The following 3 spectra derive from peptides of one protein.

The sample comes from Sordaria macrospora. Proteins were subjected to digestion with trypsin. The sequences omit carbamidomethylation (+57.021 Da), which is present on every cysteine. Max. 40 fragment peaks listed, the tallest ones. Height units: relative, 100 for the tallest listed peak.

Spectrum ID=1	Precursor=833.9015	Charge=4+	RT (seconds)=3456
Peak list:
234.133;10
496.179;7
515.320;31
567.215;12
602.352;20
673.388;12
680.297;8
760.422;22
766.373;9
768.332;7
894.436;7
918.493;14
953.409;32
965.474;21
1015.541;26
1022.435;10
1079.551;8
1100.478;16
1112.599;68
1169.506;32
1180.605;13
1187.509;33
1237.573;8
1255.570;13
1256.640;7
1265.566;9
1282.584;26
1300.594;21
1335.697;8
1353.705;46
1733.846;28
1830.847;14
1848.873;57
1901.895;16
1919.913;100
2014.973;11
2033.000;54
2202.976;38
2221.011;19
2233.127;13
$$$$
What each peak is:
515.320 y5
602.352 y6
673.388 y7
760.422 y8
918.493 y10
1015.541 y11
1112.599 y12
1256.640 y14
1353.705 y15
1733.846 y19
1848.873 y20
1919.913 y21
2033.000 y22
2233.127 y24
768.332 b8
953.409 b10
1100.478 b11
1187.509 b12
1300.594 b13
2221.011 b23
1335.697 y15-H2O
1901.895 y21-H2O
2014.973 y22-H2O
1169.506 b12-H2O
1282.584 b13-H2O
2202.976 b23-H2O
Match: GNDSVSHANAFSLLADAGDHPGSPPSASASPALSK
Confidence: almost certain

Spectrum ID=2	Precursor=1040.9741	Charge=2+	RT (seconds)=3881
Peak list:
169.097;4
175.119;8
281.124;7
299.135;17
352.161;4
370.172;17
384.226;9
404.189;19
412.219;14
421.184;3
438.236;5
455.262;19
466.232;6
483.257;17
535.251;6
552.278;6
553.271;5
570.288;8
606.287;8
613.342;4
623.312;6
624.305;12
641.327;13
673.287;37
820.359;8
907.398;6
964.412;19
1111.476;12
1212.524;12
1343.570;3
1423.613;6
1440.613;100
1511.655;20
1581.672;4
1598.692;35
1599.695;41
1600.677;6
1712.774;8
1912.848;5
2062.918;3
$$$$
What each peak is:
175.119 y1
404.189 y3
673.287 y6
820.359 y7
907.398 y8
964.412 y9
1111.476 y10
1212.524 y11
1343.570 y12
1440.613 y13
1511.655 y14
1598.692 y15
1912.848 y18
169.097 b2
370.172 b4
483.257 b5
570.288 b6
641.327 b7
1581.672 y15-NH3
352.161 b4-H2O
466.232 b5-NH3
552.278 b6-H2O
623.312 b7-H2O
624.305 b7-NH3
455.262 a5
281.124 internal-PSN-H2O
299.135 internal-PSN
412.219 internal-PSNI
1599.695 y15 isotope
Match: APSNISAPMTFGSFPGDNDR
Confidence: almost certain

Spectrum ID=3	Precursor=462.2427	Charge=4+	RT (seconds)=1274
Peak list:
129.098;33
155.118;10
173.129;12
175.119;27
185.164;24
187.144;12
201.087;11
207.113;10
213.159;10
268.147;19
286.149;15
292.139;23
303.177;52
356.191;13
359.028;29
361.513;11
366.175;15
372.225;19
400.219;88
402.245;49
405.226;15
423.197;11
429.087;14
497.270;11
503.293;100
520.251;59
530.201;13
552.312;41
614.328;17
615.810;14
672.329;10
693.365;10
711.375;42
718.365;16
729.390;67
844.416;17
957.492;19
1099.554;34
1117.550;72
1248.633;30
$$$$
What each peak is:
175.119 y1
303.177 y2
402.245 y3
503.293 y4
729.390 y6
844.416 y7
957.492 y8
1248.633 y11
400.219 b4
497.270 b5
1117.550 b11
672.329 b13++
286.149 y2-NH3
614.328 y5-H2O
711.375 y6-H2O
356.191 y6-H2O++
615.810 y11-H2O++
1099.554 b11-H2O
372.225 a4
201.087 internal-AE
292.139 internal-PGH
366.175 internal-HLD
405.226 internal-PGHL
423.197 internal-GHLD
520.251 internal-PGHLD
Match: KAEAPTPGHLDPETVQR
Confidence: almost certain

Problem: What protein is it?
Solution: MIF4G domain-containing protein (SMACR_02142, A0A8S8ZRA9).

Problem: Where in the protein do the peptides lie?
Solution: APSNISAPMTFGSFPGDNDR (172-191), KAEAPTPGHLDPETVQR (990-1006), GNDSVSHANAFSLLADAGDHPGSPPSASASPALSK (1378-1412).

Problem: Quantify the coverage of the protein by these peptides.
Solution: 5% (72 of 1426 residues).